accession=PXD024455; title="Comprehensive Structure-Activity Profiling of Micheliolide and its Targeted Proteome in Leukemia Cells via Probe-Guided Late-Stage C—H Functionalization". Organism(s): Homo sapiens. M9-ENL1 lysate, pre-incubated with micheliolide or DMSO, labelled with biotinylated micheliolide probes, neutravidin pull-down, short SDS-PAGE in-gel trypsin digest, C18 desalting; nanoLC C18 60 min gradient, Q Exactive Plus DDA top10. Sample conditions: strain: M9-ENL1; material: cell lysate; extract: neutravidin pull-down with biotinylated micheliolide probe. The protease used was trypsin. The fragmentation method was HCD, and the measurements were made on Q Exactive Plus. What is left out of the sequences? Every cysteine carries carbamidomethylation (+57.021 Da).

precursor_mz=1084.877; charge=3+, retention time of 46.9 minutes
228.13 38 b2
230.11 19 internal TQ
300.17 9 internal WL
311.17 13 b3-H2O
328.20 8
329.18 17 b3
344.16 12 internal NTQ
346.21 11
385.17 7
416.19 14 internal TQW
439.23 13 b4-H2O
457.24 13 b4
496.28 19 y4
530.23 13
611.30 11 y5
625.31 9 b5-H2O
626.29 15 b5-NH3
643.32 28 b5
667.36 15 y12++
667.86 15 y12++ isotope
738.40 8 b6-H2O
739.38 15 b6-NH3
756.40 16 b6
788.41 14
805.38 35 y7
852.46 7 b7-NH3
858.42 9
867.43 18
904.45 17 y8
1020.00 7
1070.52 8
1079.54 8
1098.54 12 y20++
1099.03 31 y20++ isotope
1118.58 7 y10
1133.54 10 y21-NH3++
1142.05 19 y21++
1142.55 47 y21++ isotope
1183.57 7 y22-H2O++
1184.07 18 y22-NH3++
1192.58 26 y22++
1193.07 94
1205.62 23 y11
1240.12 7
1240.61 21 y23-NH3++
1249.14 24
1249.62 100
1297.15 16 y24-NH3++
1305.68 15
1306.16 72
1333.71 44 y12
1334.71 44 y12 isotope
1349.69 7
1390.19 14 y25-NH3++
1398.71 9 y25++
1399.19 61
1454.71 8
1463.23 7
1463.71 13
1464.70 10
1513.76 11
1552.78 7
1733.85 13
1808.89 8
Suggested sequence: INTQWLLTSGTTEANAW[+31.9898]KSTLVGHDTFTK
Conf.: likely, 70%
Next best: n/a